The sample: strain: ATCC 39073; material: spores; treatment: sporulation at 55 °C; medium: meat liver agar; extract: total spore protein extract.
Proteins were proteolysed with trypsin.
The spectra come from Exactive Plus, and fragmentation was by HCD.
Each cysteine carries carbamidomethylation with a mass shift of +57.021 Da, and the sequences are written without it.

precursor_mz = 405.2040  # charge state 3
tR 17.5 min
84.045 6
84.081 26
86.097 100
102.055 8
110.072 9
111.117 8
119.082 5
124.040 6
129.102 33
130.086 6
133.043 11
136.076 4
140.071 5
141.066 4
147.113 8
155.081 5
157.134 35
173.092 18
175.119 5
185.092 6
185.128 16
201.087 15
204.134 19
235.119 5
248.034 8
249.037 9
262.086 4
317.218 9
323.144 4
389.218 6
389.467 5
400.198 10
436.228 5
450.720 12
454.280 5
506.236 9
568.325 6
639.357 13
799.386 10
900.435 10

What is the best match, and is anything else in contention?
LAETCANHLGK (0.99)

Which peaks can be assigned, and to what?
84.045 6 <Imm-E-H2O>
84.081 26 <Imm-K-NH3>
86.097 100 <Imm-L/I>
102.055 8 <Imm-E>
110.072 9 <Imm-H>
111.117 8 <n/a>
119.082 5 <n/a>
124.040 6 <n/a>
129.102 33 <y_1-H2O+>
130.086 6 <y_1-NH3+>
133.043 11 <Imm-C(cam)>
136.076 4 <n/a>
140.071 5 <n/a>
141.066 4 <n/a>
147.113 8 <y_1+>
155.081 5 <n/a>
157.134 35 <a_2+>
173.092 18 <internal AE-CO>
175.119 5 <n/a>
185.092 6 <n/a>
185.128 16 <b_2+>
201.087 15 <internal AE>
204.134 19 <y_2+>
235.119 5 <n/a>
248.034 8 <n/a>
249.037 9 <n/a>
262.086 4 <internal TC>
317.218 9 <y_3+>
323.144 4 <internal ANH>
389.218 6 <n/a>
389.467 5 <n/a>
400.198 10 <y_7++>
436.228 5 <internal ANHL>
450.720 12 <y_8++>
454.280 5 <y_4+>
506.236 9 <y_9-H2O++>
568.325 6 <y_5+>
639.357 13 <y_6+>
799.386 10 <y_7+>
900.435 10 <y_8+>

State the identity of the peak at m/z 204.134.
That peak, m/z 204.134, is y_2+: the last 2 residues (GK), charge 1+.

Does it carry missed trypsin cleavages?
It has none.

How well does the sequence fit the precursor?
Referenced to the computed m/z of 405.2046, the error is -1.6 ppm.